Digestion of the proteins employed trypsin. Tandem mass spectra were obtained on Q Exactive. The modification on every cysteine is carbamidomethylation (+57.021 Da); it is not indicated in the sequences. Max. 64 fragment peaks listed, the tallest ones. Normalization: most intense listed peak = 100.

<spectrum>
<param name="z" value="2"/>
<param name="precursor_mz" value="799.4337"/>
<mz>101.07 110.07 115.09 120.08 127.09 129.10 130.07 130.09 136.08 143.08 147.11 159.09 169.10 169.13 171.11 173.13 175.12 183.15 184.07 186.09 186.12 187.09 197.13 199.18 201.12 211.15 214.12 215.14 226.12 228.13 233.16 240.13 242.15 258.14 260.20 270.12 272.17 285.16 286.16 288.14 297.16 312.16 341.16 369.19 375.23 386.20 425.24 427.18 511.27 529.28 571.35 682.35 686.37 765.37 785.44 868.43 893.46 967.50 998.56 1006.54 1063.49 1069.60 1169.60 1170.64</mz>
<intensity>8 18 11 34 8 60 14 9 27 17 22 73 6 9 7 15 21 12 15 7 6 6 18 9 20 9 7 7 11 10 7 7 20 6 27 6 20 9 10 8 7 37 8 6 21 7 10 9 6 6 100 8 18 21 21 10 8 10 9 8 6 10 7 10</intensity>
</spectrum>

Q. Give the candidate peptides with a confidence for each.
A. AAVWTANVVDPVDLK (prob. 0.99)

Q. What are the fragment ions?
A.
ion	m/z
y1	147.11
y2	260.20
y3	375.23
y5	571.35
y6	686.37
y7	785.44
y9	998.56
y10	1069.60
y11	1170.64
b2	143.08
b3	242.15
b5	529.28
y1-H2O	129.10
y1-NH3	130.09
b5-H2O	511.27
a2	115.09
internal ANV	285.16
internal VDP	312.16
internal TANV	386.20
internal PVDL	425.24
internal DPVD	427.18
immonium W	159.09